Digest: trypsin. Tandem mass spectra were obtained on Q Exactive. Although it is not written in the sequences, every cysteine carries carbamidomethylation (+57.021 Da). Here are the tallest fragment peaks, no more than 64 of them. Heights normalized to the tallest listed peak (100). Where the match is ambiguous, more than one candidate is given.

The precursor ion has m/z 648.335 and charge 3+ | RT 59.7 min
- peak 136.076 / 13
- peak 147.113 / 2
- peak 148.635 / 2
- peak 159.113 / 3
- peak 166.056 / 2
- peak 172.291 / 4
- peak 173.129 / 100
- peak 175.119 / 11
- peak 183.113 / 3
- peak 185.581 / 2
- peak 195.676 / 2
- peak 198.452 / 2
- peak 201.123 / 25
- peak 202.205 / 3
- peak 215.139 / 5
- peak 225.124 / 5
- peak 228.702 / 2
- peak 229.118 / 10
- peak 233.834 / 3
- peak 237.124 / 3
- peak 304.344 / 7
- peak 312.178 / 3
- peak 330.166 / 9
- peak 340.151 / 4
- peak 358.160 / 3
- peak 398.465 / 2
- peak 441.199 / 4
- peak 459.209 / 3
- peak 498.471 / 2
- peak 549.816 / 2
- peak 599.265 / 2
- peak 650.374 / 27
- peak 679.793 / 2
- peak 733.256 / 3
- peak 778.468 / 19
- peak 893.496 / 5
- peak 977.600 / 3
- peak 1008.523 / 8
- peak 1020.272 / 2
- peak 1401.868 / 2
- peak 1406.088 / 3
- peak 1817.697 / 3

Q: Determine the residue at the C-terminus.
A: Arginine, i.e. R.

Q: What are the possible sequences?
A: TVELDTYLDDKPIQHR [firm, 99%]

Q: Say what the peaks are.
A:
Y immonium	136.08
a2	173.13
y1	175.12
b2-H2O	183.11
b2	201.12
int VE	229.12
y2	312.18
b3	330.17
int ELD-H2O	340.15
int ELD	358.16
int ELDT	459.21
y5	650.37
y6	778.47
y7	893.50
y8	1008.52

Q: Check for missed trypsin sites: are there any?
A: Zero missed sites.